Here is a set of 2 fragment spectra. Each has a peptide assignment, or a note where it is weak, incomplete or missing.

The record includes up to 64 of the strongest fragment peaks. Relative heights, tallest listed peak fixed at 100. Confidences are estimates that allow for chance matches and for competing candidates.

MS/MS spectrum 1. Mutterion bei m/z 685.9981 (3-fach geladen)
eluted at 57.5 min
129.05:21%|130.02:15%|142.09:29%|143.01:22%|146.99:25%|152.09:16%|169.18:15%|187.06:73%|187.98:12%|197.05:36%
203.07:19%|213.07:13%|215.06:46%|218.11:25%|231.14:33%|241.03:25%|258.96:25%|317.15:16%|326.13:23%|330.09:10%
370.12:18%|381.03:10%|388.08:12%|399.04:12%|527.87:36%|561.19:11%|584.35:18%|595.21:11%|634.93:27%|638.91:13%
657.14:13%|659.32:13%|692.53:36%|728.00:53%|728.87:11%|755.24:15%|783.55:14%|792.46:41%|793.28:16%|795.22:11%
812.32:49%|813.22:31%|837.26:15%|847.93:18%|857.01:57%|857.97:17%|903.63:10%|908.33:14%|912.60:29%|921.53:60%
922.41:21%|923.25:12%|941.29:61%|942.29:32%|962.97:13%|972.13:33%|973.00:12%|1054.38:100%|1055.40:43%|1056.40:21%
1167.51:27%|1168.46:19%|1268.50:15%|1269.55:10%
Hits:
1) LTEEEADTILEGH[+57.0215]EDVAK | 0.75
2) LTEEEADTILEGHE[+57.0215]DVAK | 0.05
3) LTEEEADTILEGHED[+57.0215]VAK | 0.05
Positional isomers that this scan does not fully resolve.
Protein match: EF-hand domain-containing protein (A0A913X7K1)
Fragment annotation for the leading candidate: 146.99 y1 | 218.11 y2 | 317.15 y3 | 561.19 y5 | 755.24 y6 | 812.32 y7 | 941.29 y8 | 1054.38 y9 | 527.87 y9++ | 1167.51 y10 | 584.35 y10++ | 1268.50 y11 | 634.93 y11++ | 692.53 y12++ | 728.00 y13++ | 792.46 y14++ | 857.01 y15++ | 921.53 y16++ | 972.13 y17++ | 215.06 b2 | 129.05 y1-H2O | 847.93 y15-H2O++ | 962.97 y17-H2O++ | 197.05 b2-H2O | 326.13 b3-H2O | 187.06 a2 | 813.22 y7 13C | 942.29 y8 13C | 1055.40 y9 13C | 1168.46 y10 13C | 1269.55 y11 13C

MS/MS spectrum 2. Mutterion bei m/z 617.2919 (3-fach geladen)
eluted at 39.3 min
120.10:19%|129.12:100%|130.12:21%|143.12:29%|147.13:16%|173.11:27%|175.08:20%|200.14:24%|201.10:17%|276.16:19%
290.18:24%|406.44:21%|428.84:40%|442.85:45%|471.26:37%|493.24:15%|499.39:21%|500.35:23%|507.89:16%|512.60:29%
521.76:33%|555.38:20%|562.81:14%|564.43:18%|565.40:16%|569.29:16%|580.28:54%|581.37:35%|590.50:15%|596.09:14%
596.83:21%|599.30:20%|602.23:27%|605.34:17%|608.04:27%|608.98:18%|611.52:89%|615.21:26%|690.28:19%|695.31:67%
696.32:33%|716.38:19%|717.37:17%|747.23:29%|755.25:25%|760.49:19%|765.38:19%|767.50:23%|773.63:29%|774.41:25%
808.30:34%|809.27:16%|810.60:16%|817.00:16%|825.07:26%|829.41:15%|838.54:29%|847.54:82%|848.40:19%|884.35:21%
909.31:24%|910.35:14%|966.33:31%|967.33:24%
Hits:
1) [+57.0215]-VFDRDGHGTIDSGNFR | 0.85
Formula: C78H116N26O27
Monoisotopic mass: 1848.8503 Da
Mass error: +1.9 ppm
Protein match: EF-hand domain-containing protein (A0A913X7K1)
Fragment annotation: 175.08 y1 | 493.24 y4 | 580.28 y5 | 695.31 y6 | 808.30 y7 | 909.31 y8 | 966.33 y9 | 716.38 y13++ | 847.54 y15++ | 690.28 b5 | 747.23 b6 | 884.35 b7 | 442.85 b7++ | 471.26 b8++ | 521.76 b9++ | 512.60 b9-H2O++ | 569.29 b10-H2O++ | 829.41 b15-H2O++ | 129.12 a1 | 276.16 a2 | 838.54 b15++ or y15-H2O++ | 611.52 prec-H2O+++ | 120.10 imm(F) | 696.32 y6 13C | 809.27 y7 13C | 910.35 y8 13C | 967.33 y9 13C

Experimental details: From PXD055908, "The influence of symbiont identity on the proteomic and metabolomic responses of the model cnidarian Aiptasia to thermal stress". The sample originates from Exaiptasia diaphana. Sample conditions: material: host tissue fraction (symbionts removed). The proteins underwent trypsin digestion. Instrument: Orbitrap Fusion Lumos, HCD. Low-resolution MS/MS; allow 0.5 m/z on fragment masses.